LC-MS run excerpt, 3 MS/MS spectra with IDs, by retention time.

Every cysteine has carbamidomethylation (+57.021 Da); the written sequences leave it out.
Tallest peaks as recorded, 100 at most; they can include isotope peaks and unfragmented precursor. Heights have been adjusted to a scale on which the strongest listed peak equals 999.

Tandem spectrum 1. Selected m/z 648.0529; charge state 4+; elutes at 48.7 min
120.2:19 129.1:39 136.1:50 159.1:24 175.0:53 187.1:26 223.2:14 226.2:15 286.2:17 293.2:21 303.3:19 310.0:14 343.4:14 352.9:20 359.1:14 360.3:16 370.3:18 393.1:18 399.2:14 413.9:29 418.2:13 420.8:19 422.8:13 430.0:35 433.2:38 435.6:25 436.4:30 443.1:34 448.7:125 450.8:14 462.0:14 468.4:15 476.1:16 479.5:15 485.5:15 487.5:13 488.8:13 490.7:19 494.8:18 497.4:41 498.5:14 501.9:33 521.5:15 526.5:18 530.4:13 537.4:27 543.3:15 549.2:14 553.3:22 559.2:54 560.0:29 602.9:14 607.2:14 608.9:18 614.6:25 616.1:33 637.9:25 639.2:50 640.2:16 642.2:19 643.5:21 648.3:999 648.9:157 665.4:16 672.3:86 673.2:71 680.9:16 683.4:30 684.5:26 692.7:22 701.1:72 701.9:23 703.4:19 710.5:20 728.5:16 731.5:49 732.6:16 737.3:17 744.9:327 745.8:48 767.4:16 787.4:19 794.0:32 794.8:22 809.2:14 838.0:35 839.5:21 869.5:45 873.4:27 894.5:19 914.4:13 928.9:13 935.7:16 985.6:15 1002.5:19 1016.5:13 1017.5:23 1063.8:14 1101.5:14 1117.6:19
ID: YKEMYEASVSGPETFWGEHGKR via the M+1 peak
Match confidence: secure, 99%
Bond coverage: 12 of 21 | Taxon: Methylorubrum extorquens | Neutral mass: 2588.182 Da (M+1 peak) | Order taken from the database: Y1-S8, P12-E13, G17-E18
Explained peaks: 175.0 y1 | 303.3 y2 | 360.3 y3 | 497.4 y4 | 683.4 y6 | 869.5 y7 | 1016.5 y8 | 1117.6 y9 | 448.7 y11+++ | 701.1 y12++ | 794.0 y14++ | 1002.5 b8 | 501.9 b8++ | 1101.5 b9 | 120.2 imm F | 136.1 imm Y | 159.1 imm W | 498.5 y4 isotope

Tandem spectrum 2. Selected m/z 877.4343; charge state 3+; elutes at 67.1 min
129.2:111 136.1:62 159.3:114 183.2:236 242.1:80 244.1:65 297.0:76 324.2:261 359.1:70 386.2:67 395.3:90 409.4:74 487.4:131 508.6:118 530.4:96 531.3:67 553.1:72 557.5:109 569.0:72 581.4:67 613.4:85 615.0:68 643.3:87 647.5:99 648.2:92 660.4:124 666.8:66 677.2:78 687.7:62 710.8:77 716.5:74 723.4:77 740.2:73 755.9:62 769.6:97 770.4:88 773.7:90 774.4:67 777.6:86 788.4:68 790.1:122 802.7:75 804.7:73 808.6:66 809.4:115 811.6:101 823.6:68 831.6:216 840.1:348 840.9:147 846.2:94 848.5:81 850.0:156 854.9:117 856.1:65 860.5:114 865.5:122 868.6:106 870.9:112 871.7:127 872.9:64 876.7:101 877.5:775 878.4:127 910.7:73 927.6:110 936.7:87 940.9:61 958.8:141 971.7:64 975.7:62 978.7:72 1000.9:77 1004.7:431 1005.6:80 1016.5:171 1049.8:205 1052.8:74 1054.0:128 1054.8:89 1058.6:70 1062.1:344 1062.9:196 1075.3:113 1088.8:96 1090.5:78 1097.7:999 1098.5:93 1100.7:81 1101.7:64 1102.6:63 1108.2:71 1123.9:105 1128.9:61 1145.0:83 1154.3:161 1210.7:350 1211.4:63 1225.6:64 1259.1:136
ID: IPLIAN(deam)GTIDLECGSTTNNADRQR
Match confidence: probable, 95%
Bond coverage: 9 of 23 | Neutral mass: 2629.281 Da | Order taken from the database: G7-D10, L11-S15, T16-N18, N19-R24
Explained peaks: 1075.3 y9 | 811.6 y14++ | 1004.7 y18++ | 1062.1 y19++ | 1097.7 y20++ | 1154.3 y21++ | 1210.7 y22++ | 1259.1 y23++ | 840.1 y23+++ | 324.2 b3 | 936.7 b18++ | 927.6 b18-H2O++ | 183.2 a2 | 871.7 p-H2O+++

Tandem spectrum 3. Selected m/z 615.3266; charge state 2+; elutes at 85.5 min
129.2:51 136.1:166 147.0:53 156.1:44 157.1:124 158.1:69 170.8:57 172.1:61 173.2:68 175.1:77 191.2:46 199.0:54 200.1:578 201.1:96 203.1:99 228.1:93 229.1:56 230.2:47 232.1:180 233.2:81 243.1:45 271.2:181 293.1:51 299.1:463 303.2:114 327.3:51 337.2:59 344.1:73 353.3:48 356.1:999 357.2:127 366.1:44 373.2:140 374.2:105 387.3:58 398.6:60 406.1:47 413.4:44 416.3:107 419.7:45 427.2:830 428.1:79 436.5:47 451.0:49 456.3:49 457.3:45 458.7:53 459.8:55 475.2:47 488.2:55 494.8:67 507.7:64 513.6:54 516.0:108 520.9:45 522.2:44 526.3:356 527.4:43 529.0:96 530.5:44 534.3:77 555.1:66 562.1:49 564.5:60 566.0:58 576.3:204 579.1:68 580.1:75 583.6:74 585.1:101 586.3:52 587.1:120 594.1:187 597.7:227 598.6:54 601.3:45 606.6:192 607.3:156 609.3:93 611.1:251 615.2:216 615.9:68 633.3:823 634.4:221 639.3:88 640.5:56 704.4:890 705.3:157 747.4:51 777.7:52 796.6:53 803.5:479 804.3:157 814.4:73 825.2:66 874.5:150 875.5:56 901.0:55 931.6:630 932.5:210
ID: (carb)-GVVGAVAGCLAGR
Match confidence: probable, 90%
Bond coverage: 11 of 12 | Neutral mass: 1228.639 Da | Order taken from the database: G1-V2
Explained peaks: 175.1 y1 | 232.1 y2 | 303.2 y3 | 416.3 y4 | 576.3 y5 | 633.3 y6 | 704.4 y7 | 803.5 y8 | 874.5 y9 | 931.6 y10 | 516.0 y11++ | 200.1 b2 | 299.1 b3 | 356.1 b4 | 427.2 b5 | 526.3 b6 | 814.4 b9 | 157.1 y1-H2O | 172.1 a2 | 271.2 a3 | 606.6 p-H2O++ | 357.2 b4 isotope | 428.1 b5 isotope | 527.4 b6 isotope | 634.4 y6 isotope | 705.3 y7 isotope | 804.3 y8 isotope | 875.5 y9 isotope | 932.5 y10 isotope

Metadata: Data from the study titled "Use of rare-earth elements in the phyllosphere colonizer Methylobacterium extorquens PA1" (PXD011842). Taxonomy: Methylorubrum extorquens PA1. Conditions of this sample: strain: PA1; material: bacterial cells; setting: in planta (Arabidopsis thaliana phyllosphere). The protease used was trypsin. MS2 spectra: HCD, acquired on Orbitrap Fusion. Expect fragment mass errors of up to 0.5 m/z.